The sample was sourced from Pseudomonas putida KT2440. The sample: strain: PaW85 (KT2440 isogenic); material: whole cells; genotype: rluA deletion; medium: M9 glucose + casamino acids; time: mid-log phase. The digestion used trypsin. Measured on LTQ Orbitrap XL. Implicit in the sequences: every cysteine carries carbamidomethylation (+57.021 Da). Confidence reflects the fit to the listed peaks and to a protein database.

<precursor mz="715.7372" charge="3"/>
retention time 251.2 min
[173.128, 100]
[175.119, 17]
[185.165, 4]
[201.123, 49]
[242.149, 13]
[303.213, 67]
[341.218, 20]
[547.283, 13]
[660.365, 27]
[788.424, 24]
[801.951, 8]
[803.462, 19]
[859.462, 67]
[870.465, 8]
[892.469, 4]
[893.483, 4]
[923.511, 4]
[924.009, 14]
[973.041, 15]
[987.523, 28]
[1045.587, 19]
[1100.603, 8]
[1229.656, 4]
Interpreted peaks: 175.119 -> y1 +R, 303.213 -> y2 +K, 547.283 -> y4 +ED, 660.365 -> y5 +L, 788.424 -> y6 +Q, 859.462 -> y7 +A, 987.523 -> y8 +Q, 1100.603 -> y9 +L, 1229.656 -> y10 +E, 801.951 -> y13++ +FLI, 923.511 -> y15++ +DK, 973.041 -> y16++ +V, 201.123 -> b2 +SI, 803.462 -> b7, 1045.587 -> b9 +IE, 173.128 -> a2, 242.149 -> int(LQ)
Top hit: SIVDKFLIELQAQLEDKR
Reliability: high
Modifications: none
Elemental formula: C96H161N25O30
Error: +2.6 ppm
Intensity explained: 90%
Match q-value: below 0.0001
Organism: Pseudomonas putida
Precursor neutral mass: 2144.190 Da
Order taken from the database: S1-I2, D4-K5, F6-L7, E15-D16